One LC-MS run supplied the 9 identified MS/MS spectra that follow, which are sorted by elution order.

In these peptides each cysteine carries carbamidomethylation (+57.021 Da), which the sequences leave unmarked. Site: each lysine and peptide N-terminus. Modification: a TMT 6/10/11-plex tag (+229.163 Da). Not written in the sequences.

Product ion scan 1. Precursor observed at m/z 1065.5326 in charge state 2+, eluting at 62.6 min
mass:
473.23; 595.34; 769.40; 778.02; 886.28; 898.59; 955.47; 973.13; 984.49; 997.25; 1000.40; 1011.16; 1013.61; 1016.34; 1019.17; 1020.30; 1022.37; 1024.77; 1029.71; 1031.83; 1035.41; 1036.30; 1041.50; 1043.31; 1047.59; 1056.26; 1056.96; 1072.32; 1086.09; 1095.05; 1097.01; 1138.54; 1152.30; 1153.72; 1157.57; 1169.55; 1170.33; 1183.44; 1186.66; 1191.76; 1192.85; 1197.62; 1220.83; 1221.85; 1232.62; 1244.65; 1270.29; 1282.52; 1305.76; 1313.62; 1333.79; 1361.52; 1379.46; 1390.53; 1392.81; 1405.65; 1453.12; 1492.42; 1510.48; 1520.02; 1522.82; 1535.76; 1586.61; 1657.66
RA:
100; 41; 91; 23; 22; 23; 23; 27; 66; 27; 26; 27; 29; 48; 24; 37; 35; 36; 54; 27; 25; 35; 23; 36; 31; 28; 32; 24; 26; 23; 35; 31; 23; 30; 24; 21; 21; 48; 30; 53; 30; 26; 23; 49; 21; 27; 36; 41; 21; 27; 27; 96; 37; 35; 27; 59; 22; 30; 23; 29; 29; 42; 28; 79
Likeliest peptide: SYDYQSVCEPGAAPK
How sure: 0.99
Other candidates: nothing close
Explained peaks: y2 473.23; b3 595.34; y6 769.40; b5 886.28; y7 or y14-H2O^2 898.59; b6-H2O 955.47; y8-NH3 1041.50; b7 1072.32; y9 1157.57; b8 1232.62; y10 1244.65; b9 1361.52; y12 1535.76; b12 1586.61; b13 1657.66

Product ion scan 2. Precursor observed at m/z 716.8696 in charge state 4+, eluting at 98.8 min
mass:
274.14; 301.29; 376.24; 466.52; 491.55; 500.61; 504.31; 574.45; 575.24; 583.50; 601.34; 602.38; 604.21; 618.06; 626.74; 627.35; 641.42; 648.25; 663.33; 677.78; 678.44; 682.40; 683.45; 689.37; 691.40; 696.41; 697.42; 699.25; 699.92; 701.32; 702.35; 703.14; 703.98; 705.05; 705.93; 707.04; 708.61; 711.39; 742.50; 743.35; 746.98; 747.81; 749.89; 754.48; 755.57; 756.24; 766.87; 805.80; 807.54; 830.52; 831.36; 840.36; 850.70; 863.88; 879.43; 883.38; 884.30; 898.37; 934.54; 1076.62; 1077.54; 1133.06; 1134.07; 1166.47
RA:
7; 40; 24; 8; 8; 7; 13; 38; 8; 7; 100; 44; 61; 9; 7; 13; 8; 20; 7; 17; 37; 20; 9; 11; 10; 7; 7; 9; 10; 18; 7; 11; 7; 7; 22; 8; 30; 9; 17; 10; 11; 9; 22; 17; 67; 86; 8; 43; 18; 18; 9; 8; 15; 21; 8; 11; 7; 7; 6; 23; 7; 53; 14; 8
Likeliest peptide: DQQTQTSFSEEPQSSQLLPGAK
How sure: 0.90
Other candidates: nothing close
Explained peaks: y4^2 or b3^2 301.29; y1 376.24; y3 504.31; y4 or b3 601.34; y11^2 677.78; y5-H2O 696.41; y12^2 742.50; b11-H2O^2 746.98; b11^2 756.24; b5 830.52; b5 iso1 831.36; y14^2 850.70

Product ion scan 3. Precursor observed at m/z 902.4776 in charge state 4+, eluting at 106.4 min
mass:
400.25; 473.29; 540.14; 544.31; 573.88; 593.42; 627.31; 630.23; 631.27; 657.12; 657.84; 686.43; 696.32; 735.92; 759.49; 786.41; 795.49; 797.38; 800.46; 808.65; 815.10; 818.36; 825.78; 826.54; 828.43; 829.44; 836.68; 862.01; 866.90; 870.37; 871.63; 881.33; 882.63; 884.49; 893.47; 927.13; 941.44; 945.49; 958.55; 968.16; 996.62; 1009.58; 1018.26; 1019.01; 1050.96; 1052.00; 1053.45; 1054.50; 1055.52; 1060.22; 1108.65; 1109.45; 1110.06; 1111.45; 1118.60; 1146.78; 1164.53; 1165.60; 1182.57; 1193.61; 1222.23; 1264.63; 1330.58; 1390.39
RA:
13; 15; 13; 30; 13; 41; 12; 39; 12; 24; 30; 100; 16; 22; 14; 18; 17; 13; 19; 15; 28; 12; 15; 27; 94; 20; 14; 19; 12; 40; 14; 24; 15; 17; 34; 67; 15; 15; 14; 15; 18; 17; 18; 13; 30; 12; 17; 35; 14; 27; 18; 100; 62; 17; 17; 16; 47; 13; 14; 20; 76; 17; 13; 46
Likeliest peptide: AINVYGTSEPSQESELTTVGEKPEEPK
How sure: 0.90
Other candidates: nothing close
Explained peaks: y2 473.29; y6^2 593.42; b4 627.31; y7^2 657.84; y8^2 686.43; y9^2 735.92; y10^2 786.41; y5 828.43; y12^2 893.47; b16^2 968.16; b17-H2O^2 1009.58; b18-H2O^2 1060.22; b19^2 1118.60; b9 1164.53; b9 iso1 1165.60; y18^2 1222.23; b11-H2O or y20^2 1330.58; b22^2 1390.39

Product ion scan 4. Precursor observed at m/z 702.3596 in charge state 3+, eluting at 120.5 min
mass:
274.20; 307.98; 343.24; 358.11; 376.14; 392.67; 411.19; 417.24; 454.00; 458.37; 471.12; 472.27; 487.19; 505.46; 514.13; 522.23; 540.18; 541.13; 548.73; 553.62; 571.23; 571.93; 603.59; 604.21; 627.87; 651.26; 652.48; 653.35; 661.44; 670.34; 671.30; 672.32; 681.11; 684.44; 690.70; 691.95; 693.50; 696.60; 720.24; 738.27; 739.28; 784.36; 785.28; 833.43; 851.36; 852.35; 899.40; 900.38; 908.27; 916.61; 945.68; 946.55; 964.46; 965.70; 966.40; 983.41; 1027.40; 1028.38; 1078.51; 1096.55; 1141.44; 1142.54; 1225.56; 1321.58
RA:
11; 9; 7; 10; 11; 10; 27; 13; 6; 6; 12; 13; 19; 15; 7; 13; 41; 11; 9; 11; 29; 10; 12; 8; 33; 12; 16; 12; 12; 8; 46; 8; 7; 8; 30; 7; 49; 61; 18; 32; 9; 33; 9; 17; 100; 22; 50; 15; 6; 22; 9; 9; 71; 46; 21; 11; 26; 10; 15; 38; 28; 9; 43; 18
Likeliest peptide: EYESILNQDLMEHVR
How sure: 0.99
Other candidates: nothing close
Explained peaks: y2 274.20; y8^3 343.24; y6^2 392.67; y3 411.19; y8^2 514.13; b2 522.23; y4 540.18; y4 iso1 541.13; y9^2 571.23; b8^2 604.21; y10^2 627.87; b3 651.26; b9-H2O^2 652.48; b9^2 661.44; y5 671.30; y5 iso1 672.32; y11^2 684.44; p-H2O^3 696.60; b4-H2O 720.24; b4 738.27; b4 iso1 739.28; y6 784.36; y6 iso1 785.28; b5-H2O 833.43; b5 851.36; b5 iso1 852.35; y7 899.40; y7 iso1 900.38; b13^2 916.61; b6 964.46; b14^2 966.40; y8 1027.40; y8 iso1 1028.38; b7 1078.51; y9 1141.44; y9 iso1 1142.54; b9 1321.58

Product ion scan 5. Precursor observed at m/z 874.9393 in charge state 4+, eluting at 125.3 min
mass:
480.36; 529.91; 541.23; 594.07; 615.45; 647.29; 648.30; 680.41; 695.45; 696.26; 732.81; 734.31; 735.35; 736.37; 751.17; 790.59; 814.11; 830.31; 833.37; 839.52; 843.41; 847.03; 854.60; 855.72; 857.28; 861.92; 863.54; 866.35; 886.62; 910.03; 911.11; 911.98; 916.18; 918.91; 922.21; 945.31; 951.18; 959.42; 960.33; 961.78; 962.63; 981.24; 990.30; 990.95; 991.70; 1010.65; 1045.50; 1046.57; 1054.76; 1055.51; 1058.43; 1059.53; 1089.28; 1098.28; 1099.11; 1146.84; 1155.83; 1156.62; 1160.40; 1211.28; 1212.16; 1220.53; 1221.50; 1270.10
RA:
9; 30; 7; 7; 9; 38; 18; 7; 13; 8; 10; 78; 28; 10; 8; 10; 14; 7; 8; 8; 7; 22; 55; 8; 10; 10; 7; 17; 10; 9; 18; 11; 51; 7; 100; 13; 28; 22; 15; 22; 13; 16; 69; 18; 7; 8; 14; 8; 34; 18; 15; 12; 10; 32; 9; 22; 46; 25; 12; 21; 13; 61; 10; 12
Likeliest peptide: GCTVSPQVEDSEGTIQFDGEGYALVSRPIR
How sure: 0.90
Other candidates: nothing close
Explained peaks: b8^2 529.91; y4 541.23; b4 647.29; b4 iso1 648.30; b5 734.31; b5 iso1 735.35; y14^2 790.59; y23^3 847.03; y15^2 854.60; y16^2 911.11; y25^3 922.21; b7 or b16^2 959.42; y17^2 961.78; y18^2 990.30; y19^2 1054.76; b8 1058.43; b8 iso1 1059.53; y20^2 1098.28; y21^2 1155.83; y22^2 1220.53; y23^2 1270.10

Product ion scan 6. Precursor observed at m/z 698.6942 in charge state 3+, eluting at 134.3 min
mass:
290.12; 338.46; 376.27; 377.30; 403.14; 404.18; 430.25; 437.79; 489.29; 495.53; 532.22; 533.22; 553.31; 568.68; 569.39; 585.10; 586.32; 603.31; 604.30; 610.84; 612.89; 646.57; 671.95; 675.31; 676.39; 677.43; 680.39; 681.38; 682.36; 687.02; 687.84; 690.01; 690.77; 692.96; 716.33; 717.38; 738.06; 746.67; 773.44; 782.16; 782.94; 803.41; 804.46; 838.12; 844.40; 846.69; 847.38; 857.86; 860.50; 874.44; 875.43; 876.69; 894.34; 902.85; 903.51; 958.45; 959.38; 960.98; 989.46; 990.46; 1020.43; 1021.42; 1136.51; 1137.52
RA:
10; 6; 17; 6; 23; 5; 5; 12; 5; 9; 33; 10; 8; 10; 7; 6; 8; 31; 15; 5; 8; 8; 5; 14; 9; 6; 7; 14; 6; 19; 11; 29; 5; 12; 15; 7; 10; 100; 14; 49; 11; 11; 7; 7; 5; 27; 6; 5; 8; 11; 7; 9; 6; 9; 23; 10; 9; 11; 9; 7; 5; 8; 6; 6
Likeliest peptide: FPLESAFDPDVGTNSLR
How sure: 0.98
Other candidates: nothing close
Explained peaks: y4 489.29; b8^2 568.68; y11^2 610.84; y12^2 646.57; b10^2 675.31; y13^2 690.01; p-H2O^3 692.96; b4 716.33; b4 iso1 717.38; y7 746.67; b5 or b13^2 803.41; y8-NH3 844.40; b14^2 860.50; b6 874.44; b6 iso1 875.43; y9 958.45; b16^2 960.98; b7 1021.42; b8 1136.51

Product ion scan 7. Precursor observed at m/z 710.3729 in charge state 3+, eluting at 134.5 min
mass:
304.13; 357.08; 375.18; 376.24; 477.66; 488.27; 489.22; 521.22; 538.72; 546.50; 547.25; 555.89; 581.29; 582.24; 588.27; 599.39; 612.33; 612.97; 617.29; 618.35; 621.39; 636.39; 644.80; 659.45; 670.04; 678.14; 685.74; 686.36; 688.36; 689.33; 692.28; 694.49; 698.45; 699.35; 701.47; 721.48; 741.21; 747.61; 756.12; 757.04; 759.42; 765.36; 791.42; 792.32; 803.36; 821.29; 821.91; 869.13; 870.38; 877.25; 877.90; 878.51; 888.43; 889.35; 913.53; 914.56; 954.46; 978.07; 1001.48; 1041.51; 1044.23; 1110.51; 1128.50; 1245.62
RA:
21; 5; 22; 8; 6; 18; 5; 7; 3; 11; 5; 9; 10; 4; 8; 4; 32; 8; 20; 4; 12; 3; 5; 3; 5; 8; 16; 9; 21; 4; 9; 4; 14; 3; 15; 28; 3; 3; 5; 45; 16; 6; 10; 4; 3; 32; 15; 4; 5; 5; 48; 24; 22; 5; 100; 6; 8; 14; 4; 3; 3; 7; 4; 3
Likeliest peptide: TSYPIYSSIEAAELAER
How sure: 0.99
Other candidates: nothing close
Explained peaks: y2 304.13; y3-H2O 357.08; y3 375.18; y4 488.27; y4 iso1 489.22; b8-H2O^2 555.89; b3 581.29; b3 iso1 582.24; y11^2 588.27; y5-H2O 599.39; b9-H2O^2 612.33; y5 617.29; y5 iso1 618.35; b9^2 621.39; y12^2 670.04; b10^2 685.74; y6 688.36; y6 iso1 689.33; b11^2 721.48; b12^2 757.04; y7 759.42; b5 791.42; b5 iso1 792.32; b13^2 821.29; y8-H2O 870.38; b14^2 877.90; y8 888.43; y8 iso1 889.35; b15^2 913.53; b6 954.46; b16^2 978.07; y9 1001.48; b7 1041.51; b8-H2O 1110.51; b8 1128.50

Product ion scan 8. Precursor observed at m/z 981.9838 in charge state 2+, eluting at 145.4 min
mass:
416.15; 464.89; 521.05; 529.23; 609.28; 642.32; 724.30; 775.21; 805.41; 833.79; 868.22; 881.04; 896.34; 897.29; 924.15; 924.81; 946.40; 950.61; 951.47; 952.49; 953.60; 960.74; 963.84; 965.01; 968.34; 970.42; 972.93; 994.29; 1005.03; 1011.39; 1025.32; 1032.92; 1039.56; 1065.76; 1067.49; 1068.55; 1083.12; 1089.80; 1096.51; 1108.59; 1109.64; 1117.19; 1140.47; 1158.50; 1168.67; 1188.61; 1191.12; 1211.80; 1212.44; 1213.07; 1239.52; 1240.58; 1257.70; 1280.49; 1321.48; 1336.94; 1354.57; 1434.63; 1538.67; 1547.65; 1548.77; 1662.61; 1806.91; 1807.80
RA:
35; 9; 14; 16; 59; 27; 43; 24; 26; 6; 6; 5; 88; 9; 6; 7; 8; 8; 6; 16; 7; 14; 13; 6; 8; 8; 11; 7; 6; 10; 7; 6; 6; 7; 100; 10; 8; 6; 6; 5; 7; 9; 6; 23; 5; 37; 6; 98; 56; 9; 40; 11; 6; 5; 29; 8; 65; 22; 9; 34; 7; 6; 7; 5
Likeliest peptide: ADILYFDGDDAISYR
How sure: 0.99
Other candidates: nothing close
Explained peaks: b2 416.15; b3 529.23; y5 609.28; b4 642.32; y6 724.30; b5 805.41; y8 896.34; y8 iso1 897.29; b6 952.49; b6 iso1 953.60; p-H2O^2 972.93; y9-NH3 994.29; y9 1011.39; a7 1039.56; b7 1067.49; b7 iso1 1068.55; a8 1096.51; y10-H2O 1140.47; y10 1158.50; b9 1239.52; b9 iso1 1240.58; y11 1321.48; b10 1354.57; y12 1434.63; b12 1538.67; y13 1547.65; y13 iso1 1548.77; y14 1662.61

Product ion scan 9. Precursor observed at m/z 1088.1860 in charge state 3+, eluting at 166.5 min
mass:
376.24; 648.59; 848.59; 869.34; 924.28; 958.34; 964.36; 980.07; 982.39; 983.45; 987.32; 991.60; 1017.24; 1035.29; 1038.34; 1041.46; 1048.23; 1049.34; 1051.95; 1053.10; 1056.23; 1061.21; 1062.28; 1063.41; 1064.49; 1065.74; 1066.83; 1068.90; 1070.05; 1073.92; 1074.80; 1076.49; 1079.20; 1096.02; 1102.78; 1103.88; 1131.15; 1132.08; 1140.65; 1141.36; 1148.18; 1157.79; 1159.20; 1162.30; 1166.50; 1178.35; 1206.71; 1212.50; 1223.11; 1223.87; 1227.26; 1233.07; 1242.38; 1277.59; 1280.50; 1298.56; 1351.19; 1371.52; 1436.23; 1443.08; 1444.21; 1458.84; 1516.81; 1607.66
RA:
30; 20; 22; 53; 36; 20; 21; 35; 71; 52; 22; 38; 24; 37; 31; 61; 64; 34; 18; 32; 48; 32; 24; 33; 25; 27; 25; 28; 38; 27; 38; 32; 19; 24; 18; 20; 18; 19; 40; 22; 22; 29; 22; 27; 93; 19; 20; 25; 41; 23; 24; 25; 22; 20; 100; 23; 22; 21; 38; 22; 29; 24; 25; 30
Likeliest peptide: YDATMIEINPMVEDSDGAVLCM[Oxidation]DAK
How sure: 0.90
Other candidates: nothing close
Explained peaks: y1 376.24; y5 869.34; b6 924.28; y6-H2O 964.36; y6 982.39; y6 iso1 983.45; b17^2 1056.23; b19-H2O^2 1132.08; b19^2 1141.36; b8 1166.50; b21^2 1277.59; b9 1280.50; b22^2 1351.19; b24^2 1444.21; b12 1607.66

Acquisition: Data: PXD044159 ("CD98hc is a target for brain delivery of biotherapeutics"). Source species: Homo sapiens. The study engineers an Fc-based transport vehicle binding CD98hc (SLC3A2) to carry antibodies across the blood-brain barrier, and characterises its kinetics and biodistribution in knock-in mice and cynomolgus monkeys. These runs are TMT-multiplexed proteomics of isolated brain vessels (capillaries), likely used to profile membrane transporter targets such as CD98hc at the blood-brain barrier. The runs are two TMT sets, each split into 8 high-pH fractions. Cleaved with trypsin. Acquisition: CID on Orbitrap Fusion. Fragments were measured at unit resolution, so match them within 0.5 m/z.